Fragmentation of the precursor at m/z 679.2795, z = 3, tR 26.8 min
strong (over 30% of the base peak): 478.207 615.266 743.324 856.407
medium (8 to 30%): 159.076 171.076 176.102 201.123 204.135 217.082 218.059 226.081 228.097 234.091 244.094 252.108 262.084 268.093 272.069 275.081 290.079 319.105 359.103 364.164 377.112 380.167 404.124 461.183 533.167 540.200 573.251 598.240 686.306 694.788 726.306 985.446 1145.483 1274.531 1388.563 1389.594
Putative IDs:
* TGC(cam)TDINEC(cam)EIGAHNC(cam)GK - 0.99
Error: -1.3 ppm
Share of listed intensity explained: 86%
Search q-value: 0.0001
Source protein: Fibrillin-1 (FBN1, P35555)
Neutral mass: 2034.817 Da
Peaks accounted for: 159.076 (b2), 204.135 (y2), 217.082 (internal TD), 218.059 (internal GC(cam)), 226.081 (internal NE-18), 234.091 (internal C(cam)T-28), 244.094 (internal NE), 252.108 (internal HN), 262.084 (internal C(cam)T), 272.069 (internal EC(cam)-18), 275.081 (internal NC(cam)), 290.079 (internal EC(cam)), 319.105 (b3), 359.103 (internal C(cam)TD-18), 364.164 (y3), 377.112 (internal C(cam)TD), 380.167 (internal GAHN), 404.124 (internal NEC(cam)), 461.183 (y4-17), 478.207 (y4), 533.167 (internal NEC(cam)E), 573.251 (y10^2), 598.240 (y5-17), 615.266 (y5), 686.306 (y6), 694.788 (y12^2), 726.306 (y7-17), 743.324 (y7), 856.407 (y8), 985.446 (y9), 1145.483 (y10), 1274.531 (y11), 1388.563 (y12)

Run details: The analysed material came from Homo sapiens. Sample conditions: material: skin, inner arm (sun-protected); extract: cellular fraction (NaCl/CHAPS). Proteolysis was carried out with trypsin. What were the spectra measured on? LTQ Orbitrap Velos.